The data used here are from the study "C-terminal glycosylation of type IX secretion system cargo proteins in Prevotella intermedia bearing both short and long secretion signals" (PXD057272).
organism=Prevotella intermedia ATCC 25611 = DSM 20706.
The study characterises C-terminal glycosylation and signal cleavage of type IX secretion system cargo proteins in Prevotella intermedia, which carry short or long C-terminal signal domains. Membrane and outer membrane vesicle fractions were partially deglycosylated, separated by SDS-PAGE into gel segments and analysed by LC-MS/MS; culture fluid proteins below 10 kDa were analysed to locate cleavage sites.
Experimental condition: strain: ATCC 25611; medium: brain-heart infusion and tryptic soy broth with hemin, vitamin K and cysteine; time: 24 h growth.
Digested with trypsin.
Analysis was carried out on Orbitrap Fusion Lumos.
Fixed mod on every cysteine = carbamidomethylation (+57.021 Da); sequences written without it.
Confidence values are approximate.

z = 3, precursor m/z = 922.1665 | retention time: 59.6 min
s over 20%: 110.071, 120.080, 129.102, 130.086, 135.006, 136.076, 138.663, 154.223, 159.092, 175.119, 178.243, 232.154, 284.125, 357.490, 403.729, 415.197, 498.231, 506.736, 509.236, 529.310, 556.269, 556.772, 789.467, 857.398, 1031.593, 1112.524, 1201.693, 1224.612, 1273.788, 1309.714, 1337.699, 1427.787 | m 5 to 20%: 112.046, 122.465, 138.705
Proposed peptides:
  [Acetyl]-AHDGRNYGVVLIPEGLIEFIPSIGR 35%
Identified fragments:
ion	m/z
y13	1427.787
b9++	506.736
b12	1337.699
b10++	556.269
y5	529.310
y9	1031.593
y11	1201.693
imm(Y)	136.076
b11	1224.612
imm(F)	120.080
y7	789.467
internal PEG	284.125
imm(H)	110.071
y1	175.119